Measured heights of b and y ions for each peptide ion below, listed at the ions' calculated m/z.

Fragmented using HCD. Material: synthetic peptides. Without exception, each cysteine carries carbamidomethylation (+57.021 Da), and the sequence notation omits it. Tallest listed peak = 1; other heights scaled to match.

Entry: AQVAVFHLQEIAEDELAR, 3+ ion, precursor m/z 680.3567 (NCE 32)
175.119 0.105 [y1]
200.103 1.000 [b2]
246.156 0.039 [y2]
299.171 0.174 [b3]
359.240 0.043 [y3]
370.208 0.030 [b4]
488.283 0.194 [y4]
603.310 0.138 [y5]
616.345 0.030 [b6]
712.362 0.285 [y12++]
732.352 0.283 [y6]
785.897 0.204 [y13++]
803.389 0.383 [y7]
835.431 0.107 [y14++]
870.949 0.426 [y15++]
916.473 0.136 [y8]
920.484 0.398 [y16++]
1045.516 0.237 [y9]
1123.589 0.050 [b10]
1173.575 0.273 [y10]
1286.659 0.280 [y11]
1423.718 0.070 [y12]

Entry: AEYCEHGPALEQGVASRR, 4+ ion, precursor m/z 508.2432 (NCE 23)
175.119 0.002 [y1]
201.087 0.121 [b2]
323.193 0.002 [y6++]
364.150 0.004 [b3]
387.222 0.012 [y7++]
395.223 0.007 [y11+++]
395.645 0.003 [b6++]
414.230 0.005 [y12+++]
424.156 0.002 [b7++]
451.744 0.011 [y8++]
459.916 0.007 [y13+++]
502.931 0.014 [y14+++]
543.804 0.006 [y10++]
556.274 0.093 [y15+++]
592.331 0.014 [y11++]
610.629 1.000 [y16+++]
620.841 0.032 [y12++]
653.643 0.113 [y17+++]
689.371 0.010 [y13++]
753.892 0.015 [y14++]
833.908 0.002 [y15++]

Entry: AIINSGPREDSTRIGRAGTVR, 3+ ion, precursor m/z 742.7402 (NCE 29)
175.119 0.238 [y1]
185.128 0.072 [b2]
415.254 0.032 [y8++]
493.304 0.046 [y9++]
503.294 0.039 [y5]
587.344 1.000 [y11++]
644.858 0.183 [y12++]
699.360 0.140 [b13++]
709.379 0.045 [y13++]
829.500 0.054 [y8]
926.493 0.050 [b18++]
938.505 0.130 [b9]
1026.551 0.132 [b20++]
1053.532 0.484 [b10]

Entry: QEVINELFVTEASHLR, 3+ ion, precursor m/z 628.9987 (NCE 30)
175.119 0.172 [y1]
258.108 0.210 [b2]
288.203 0.071 [y2]
356.690 0.050 [y6++]
357.177 0.372 [b3]
407.214 0.193 [y7++]
456.749 0.139 [y8++]
512.294 0.208 [y4]
530.283 0.185 [y9++]
583.331 0.341 [y5]
586.825 0.143 [y10++]
651.346 0.125 [y11++]
708.367 0.514 [y12++]
712.374 0.325 [y6]
713.346 0.208 [b6]
764.910 0.308 [y13++]
813.421 1.000 [y7]
814.444 0.418 [y14++]
826.430 0.115 [b7]
912.490 0.451 [y8]
973.499 0.059 [b8]
1059.558 0.399 [y9]
1172.642 0.066 [y10]
1173.615 0.054 [b10]

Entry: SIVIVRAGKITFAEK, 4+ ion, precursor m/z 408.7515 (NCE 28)
147.113 0.146 [y1]
201.123 0.401 [b2]
276.155 0.054 [y2]
298.158 0.012 [y5++]
300.192 0.017 [b3]
347.193 0.083 [y3]
354.700 0.026 [y6++]
370.245 0.012 [b7++]
407.243 0.030 [y11+++]
413.276 0.012 [b4]
444.938 0.255 [y12+++]
477.961 1.000 [y13+++]
494.261 0.129 [y4]
560.827 0.053 [y10++]
595.309 0.312 [y5]
610.362 0.940 [y11++]
666.904 0.665 [y12++]
708.393 0.096 [y6]
716.438 0.054 [y13++]
964.546 0.009 [y9]

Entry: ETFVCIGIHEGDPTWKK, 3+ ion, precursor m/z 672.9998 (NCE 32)
147.113 0.114 [y1]
231.098 0.109 [b2]
275.208 0.107 [y2]
330.197 0.017 [y5++]
378.166 0.025 [b3]
461.287 0.057 [y3]
549.272 0.178 [y9++]
605.814 0.030 [y10++]
634.325 0.359 [y11++]
659.388 0.600 [y5]
690.867 0.278 [y12++]
770.882 1.000 [y13++]
774.414 0.019 [y6]
820.417 0.379 [y14++]
831.436 0.088 [y7]
893.951 0.234 [y15++]
960.479 0.120 [y8]
1097.537 0.164 [y9]
1267.643 0.120 [y11]

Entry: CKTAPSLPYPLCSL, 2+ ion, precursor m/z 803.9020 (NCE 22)
219.134 0.084 [y2]
289.133 0.070 [b2]
379.165 0.317 [y3]
390.181 0.048 [b3]
461.218 0.508 [b4]
558.270 0.065 [b5]
558.281 0.065 [b10++]
589.301 1.000 [y5]
614.823 0.056 [b11++]
694.839 0.334 [b12++]
738.355 0.241 [b13++]
752.365 0.054 [y6]
758.387 0.806 [b7]
849.417 0.991 [y7]
855.439 0.057 [b8]
962.502 0.075 [y8]
1018.503 0.857 [b9]
1146.586 0.455 [y10]
1228.639 0.228 [b11]

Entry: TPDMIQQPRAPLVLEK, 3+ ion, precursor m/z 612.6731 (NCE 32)
147.113 0.305 [y1]
199.108 0.180 [b2]
276.155 0.184 [y2]
314.135 0.178 [b3]
349.726 0.009 [y6++]
389.239 0.173 [y3]
445.175 0.067 [b4]
488.308 0.041 [y4]
511.821 0.067 [y9++]
534.269 0.015 [b9++]
558.259 0.032 [b5]
569.787 0.030 [b10++]
575.851 0.098 [y10++]
618.314 0.021 [b11++]
639.880 0.385 [y11++]
674.856 0.112 [b12++]
686.318 0.017 [b6]
696.422 0.433 [y12++]
698.445 0.032 [y6]
724.390 0.087 [b13++]
761.942 0.596 [y13++]
769.482 0.014 [y7]
780.932 0.025 [b14++]
814.376 0.019 [b7]
819.456 1.000 [y14++]
845.453 0.016 [b15++]
867.982 0.175 [y15++]
1022.636 0.084 [y9]
1138.567 0.009 [b10]
1278.753 0.022 [y11]
1348.704 0.009 [b12]
1447.773 0.013 [b13]

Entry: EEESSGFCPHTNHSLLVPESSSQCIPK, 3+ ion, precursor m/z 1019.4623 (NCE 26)
244.166 0.145 [y2]
259.092 0.028 [b2]
566.769 0.162 [y10++]
756.794 0.039 [b13++]
800.310 0.051 [b14++]
856.852 0.195 [b15++]
913.394 0.530 [b16++]
962.928 0.656 [b17++]
1066.034 0.110 [y19++]
1132.530 1.000 [y10]
1146.049 0.035 [y20++]
1231.599 0.116 [y11]
1248.094 0.083 [y22++]
1291.610 0.102 [y23++]
1344.683 0.040 [y12]
1399.647 0.039 [y25++]
1924.849 0.031 [b17]